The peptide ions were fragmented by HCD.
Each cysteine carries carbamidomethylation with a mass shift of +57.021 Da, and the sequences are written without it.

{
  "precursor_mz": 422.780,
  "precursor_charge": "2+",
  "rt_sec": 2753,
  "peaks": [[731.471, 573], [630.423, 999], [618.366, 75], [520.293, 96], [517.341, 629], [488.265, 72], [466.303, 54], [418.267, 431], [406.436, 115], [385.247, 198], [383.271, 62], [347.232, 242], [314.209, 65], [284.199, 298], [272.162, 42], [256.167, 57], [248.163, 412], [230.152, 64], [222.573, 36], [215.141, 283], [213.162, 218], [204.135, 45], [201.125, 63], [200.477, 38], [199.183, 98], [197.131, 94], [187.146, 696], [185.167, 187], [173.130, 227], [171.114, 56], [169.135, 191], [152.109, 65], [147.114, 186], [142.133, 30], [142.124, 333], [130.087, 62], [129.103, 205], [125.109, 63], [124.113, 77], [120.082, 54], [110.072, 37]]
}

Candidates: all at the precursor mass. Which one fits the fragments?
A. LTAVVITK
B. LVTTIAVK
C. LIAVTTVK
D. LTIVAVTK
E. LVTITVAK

LTIVAVTK, listed as D. b and y ion matches: 6 for A, 4 for B, 3 for C, 8 for D and 5 for E.

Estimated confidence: fairly high
Fragment annotation: y1 = 147.114 | y2 = 248.163 | y3 = 347.232 | y4 = 418.267 | y5 = 517.341 | y6 = 630.423 | y7 = 731.471 | b2 = 215.141 | y1-H2O = 129.103 | y1-NH3 = 130.087 | y2-H2O = 230.152 | y4-NH3^2 = 201.125 | b2-H2O = 197.131 | a2 = 187.146 | int. VA = 171.114 | int. IV-CO = 185.167 | int. IV = 213.162 | int. AVT = 272.162 | int. IVA = 284.199 | int. TIV = 314.209 | int. IVAV = 383.271 | int. TIVA = 385.247